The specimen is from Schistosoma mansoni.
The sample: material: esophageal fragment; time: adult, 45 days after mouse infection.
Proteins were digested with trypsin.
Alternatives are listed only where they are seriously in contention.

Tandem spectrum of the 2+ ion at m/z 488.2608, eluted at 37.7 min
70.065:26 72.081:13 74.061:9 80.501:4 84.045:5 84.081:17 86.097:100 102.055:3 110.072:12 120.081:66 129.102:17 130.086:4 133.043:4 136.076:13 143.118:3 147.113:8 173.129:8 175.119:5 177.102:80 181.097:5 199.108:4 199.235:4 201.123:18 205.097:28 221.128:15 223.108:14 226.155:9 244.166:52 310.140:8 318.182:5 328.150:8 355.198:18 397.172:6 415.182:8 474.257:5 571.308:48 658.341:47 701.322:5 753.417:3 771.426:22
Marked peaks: 147.113 = y1, 244.166 = y2, 474.257 = y4, 571.308 = y5, 658.341 = y6, 771.426 = y7, 205.097 = b2, 318.182 = b3, 129.102 = y1-H2O, 130.086 = y1-NH3, 226.155 = y2-H2O, 355.198 = y3-H2O, 753.417 = y7-H2O, 177.102 = a2, 173.129 = int LS-CO, 181.097 = int PT-H2O, 199.108 = int PT, 201.123 = int LS, 310.140 = int PTE-H2O, 328.150 = int PTE, 415.182 = int SPTE, 70.065 = immonium P, 74.061 = immonium T, 84.045 = immonium E-H2O, 84.081 = immonium K-NH3, 86.097 = immonium L/I, 102.055 = immonium E, 120.081 = immonium F
First choice: GFLSPTEPK (prob. 0.99)
Bond coverage: 6 of 8 | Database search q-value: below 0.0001 | From protein: Ubiquitin carboxyl-terminal hydrolase 7 (A0A3Q0KIU5) | Taxon: Schistosoma mansoni | Precursor neutral mass: 974.507 Da